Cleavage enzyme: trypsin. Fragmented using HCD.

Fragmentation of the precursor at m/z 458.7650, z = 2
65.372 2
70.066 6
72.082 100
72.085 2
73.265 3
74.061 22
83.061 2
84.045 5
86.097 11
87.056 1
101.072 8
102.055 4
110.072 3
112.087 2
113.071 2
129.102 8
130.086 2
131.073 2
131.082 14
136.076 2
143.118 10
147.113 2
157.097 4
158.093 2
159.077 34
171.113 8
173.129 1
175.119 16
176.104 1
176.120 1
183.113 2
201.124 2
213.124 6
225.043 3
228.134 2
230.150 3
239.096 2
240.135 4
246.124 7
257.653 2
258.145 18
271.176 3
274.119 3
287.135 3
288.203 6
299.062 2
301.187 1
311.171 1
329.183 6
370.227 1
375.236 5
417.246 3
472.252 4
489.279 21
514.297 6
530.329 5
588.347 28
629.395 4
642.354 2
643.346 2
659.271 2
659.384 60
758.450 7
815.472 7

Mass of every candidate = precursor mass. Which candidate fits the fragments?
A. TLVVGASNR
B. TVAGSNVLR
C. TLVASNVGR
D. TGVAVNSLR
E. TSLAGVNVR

TGVAVNSLR, choice D.

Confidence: 0.99
Explained peaks:
m/z 72.082: immonium V
m/z 659.384: y6
m/z 159.077: b2
m/z 588.347: y5
m/z 74.061: a1
m/z 489.279: y4
m/z 258.145: b3
m/z 175.119: y1
m/z 131.082: a2
m/z 86.097: immonium L/I
m/z 143.118: internal VA-CO
m/z 171.113: internal VA
m/z 129.102: internal GV-CO
m/z 758.450: y7
m/z 815.472: y8
m/z 288.203: y2
m/z 329.183: b4
m/z 375.236: y3
m/z 157.097: internal GV
m/z 240.135: b3-H2O
m/z 472.252: y4-NH3
m/z 271.176: y2-NH3
m/z 230.150: a3
m/z 228.134: internal GVA
m/z 158.093: y1-NH3
m/z 112.087: immonium R-NH3
m/z 642.354: y6-NH3
m/z 183.113: internal SL-H2O
m/z 201.124: internal SL
m/z 311.171: b4-H2O
m/z 87.056: immonium N
m/z 301.187: a4
m/z 173.129: internal SL-CO
m/z 176.120: y1 13C